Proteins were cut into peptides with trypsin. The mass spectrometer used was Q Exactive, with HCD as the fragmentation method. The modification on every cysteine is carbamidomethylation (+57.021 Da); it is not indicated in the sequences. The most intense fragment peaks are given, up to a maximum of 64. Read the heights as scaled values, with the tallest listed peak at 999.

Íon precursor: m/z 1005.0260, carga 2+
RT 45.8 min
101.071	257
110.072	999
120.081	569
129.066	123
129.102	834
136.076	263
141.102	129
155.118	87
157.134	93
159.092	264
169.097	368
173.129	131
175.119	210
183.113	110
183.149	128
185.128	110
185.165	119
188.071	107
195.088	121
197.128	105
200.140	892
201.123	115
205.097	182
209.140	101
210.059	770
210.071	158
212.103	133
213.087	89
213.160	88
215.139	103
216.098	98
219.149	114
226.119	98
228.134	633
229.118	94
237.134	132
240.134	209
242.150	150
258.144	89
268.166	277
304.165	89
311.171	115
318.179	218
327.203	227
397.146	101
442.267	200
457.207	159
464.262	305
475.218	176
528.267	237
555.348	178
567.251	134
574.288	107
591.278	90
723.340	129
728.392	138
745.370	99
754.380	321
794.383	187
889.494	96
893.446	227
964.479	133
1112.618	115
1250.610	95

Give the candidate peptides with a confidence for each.
NIVHGSDAVASAQKEIALW - confident, 99%

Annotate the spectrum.
205.097 y1, 318.179 y2, 228.134 b2, 327.203 b3, 464.262 b4, 723.340 b7, 794.383 b8, 893.446 b9, 964.479 b10, 1250.610 b13, 754.380 b15^2, 745.370 b15-H2O^2, 200.140 a2, 240.134 internal-VAS-H2O, 242.150 internal-AVA, 258.144 internal-VAS, 397.146 internal-HGSD, 442.267 internal-KEIA, 101.071 immonium Q, 110.072 immonium H, 159.092 immonium W

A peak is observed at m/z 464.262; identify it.
m/z: 464.262 | Ion: b4 | Description: the first 4 residues (NIVH), charge 1+

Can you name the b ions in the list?
b2, b3, b4, b7, b8, b9, b10, b13 and b15.

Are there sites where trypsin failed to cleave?
Yes: after K14 (1 in all).